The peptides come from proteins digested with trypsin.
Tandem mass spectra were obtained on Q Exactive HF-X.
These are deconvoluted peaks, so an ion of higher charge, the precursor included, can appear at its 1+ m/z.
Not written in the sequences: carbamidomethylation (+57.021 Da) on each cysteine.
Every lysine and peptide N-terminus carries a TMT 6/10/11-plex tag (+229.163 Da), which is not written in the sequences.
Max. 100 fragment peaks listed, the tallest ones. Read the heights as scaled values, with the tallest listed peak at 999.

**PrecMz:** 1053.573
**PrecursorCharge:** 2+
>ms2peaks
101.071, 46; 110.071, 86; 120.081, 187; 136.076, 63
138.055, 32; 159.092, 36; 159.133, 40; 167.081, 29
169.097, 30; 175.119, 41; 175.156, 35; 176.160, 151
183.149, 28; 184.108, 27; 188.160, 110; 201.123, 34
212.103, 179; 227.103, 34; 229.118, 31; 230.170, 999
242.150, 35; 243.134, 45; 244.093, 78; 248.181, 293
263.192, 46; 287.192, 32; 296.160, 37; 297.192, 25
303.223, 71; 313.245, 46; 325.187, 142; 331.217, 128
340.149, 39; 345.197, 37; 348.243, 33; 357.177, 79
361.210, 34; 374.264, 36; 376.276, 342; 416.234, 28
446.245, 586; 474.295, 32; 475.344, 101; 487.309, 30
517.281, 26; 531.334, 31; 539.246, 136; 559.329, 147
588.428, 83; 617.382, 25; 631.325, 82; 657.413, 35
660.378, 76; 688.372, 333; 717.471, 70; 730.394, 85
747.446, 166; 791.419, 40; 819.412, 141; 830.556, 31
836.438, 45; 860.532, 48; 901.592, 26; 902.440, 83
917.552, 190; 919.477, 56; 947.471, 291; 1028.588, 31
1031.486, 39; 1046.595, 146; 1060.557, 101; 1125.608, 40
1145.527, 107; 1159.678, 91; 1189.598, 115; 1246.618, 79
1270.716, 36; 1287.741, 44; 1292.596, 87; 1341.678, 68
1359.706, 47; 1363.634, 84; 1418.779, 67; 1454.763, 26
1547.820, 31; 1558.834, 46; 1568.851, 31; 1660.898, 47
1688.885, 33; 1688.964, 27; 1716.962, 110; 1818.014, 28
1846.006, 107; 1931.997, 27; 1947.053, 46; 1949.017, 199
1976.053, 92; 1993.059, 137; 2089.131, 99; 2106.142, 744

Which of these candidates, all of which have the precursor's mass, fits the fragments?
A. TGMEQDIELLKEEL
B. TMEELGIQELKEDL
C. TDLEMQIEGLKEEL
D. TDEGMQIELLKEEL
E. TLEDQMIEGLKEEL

TDLEMQIEGLKEEL, choice C.

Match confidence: 99%
Peak identities:
747.45 → y4+
860.53 → y5+
917.55 → y6+
1046.60 → y7+
1159.68 → y8+
1287.74 → y9+
1418.78 → y10+
1547.82 → y11+
1660.90 → y12+
331.22 → b1+
446.25 → b2+
559.33 → b3+
688.37 → b4+
819.41 → b5+
947.47 → b6+
1060.56 → b7+
1189.60 → b8+
1246.62 → b9+
1359.71 → b10+
1716.96 → b11+
1846.01 → b12+
243.13 → y2-H2O+
1028.59 → y7-H2O+
1270.72 → y9-NH3+
303.22 → a1+
531.33 → a3+
660.38 → a4+
791.42 → a5+
919.48 → a6+
1688.96 → a11+
1818.01 → a12+
2106.14 → prec+
657.41 → internal EGLK
101.07 → immonium Q
230.17 → whole tag